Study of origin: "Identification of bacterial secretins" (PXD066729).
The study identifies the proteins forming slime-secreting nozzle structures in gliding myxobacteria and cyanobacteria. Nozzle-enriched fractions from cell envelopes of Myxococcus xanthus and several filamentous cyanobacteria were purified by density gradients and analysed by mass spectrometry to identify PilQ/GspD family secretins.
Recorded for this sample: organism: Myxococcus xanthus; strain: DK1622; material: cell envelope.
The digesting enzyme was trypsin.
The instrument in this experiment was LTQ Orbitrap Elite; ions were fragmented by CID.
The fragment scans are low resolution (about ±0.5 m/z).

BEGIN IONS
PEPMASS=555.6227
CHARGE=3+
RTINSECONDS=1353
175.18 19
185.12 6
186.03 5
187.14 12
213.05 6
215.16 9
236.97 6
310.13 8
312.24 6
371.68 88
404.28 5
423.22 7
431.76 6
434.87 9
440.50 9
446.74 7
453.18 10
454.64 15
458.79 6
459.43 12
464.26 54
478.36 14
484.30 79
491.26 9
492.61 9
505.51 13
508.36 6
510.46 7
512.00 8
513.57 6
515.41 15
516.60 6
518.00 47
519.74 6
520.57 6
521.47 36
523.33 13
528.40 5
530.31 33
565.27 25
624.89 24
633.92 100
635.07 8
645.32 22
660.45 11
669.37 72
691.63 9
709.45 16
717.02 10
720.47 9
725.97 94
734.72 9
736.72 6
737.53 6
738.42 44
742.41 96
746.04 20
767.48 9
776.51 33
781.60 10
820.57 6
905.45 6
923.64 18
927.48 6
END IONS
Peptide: LTLAHSDGKPDAFHR
Match confidence: very strong, 99%
Molecular formula: C73H113N23O22; Mass error: +1.9 ppm; Bonds covered: 12 of 14; Source protein: M18 family aminopeptidase (MXAN_2382, Q1D9S1)
Interpreted peaks: {"y1": 175.18, "a2": 187.14, "b2": 215.16, "y8+++ or b3-H2O": 310.13, "y2": 312.24, "y6++": 371.68, "y3": 459.43, "y8++": 464.26, "y13+++": 484.30, "a5": 508.36, "y14+++": 518.00, "y4": 530.31, "y10++": 565.27, "y11-H2O++": 624.89, "y11++": 633.92, "y5": 645.32, "y12-H2O++": 660.45, "y12++": 669.37, "y13-H2O++": 717.02, "y13++": 725.97, "b7": 738.42, "y6": 742.41, "b14++": 746.04, "y14-H2O++ or a8": 767.48, "y14++": 776.51, "b9-H2O": 905.45, "b9": 923.64, "y8": 927.48}